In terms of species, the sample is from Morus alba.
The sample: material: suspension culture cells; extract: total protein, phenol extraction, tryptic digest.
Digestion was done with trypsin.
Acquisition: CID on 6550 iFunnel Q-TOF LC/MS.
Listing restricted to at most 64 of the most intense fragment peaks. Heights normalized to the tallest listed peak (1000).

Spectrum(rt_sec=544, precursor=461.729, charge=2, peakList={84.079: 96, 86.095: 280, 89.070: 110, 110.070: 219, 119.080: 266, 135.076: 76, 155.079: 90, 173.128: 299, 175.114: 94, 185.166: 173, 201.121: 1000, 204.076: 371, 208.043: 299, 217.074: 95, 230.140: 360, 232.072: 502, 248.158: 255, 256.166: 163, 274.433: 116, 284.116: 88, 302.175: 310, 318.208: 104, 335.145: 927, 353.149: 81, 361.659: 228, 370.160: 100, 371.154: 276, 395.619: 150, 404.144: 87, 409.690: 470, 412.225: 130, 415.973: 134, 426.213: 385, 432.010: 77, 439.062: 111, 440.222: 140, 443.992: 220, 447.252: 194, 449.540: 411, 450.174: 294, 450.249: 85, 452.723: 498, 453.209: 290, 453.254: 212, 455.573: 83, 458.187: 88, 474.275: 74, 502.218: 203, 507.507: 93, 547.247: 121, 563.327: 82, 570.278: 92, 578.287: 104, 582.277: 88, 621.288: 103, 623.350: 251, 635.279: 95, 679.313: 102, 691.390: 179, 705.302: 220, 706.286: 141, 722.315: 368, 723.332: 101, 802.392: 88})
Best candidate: SLTK[Carbamyl]DC[Carbamidomethyl]R
Chance of being right: 80%
Assignments: 86.10 [Imm-L/I], 173.13 [a2], 175.11 [y1], 201.12 [b2], 302.18 [b3], 335.15 [y2], 353.15 [y5-NH3++], 361.66 [y5++], 409.69 [y6-NH3++], 450.17 [y3], 452.72 [prec-H2O++], 453.21 [prec-NH3++], 570.28 [b5-H2O], 621.29 [y4], 705.30 [y5-NH3], 722.32 [y5]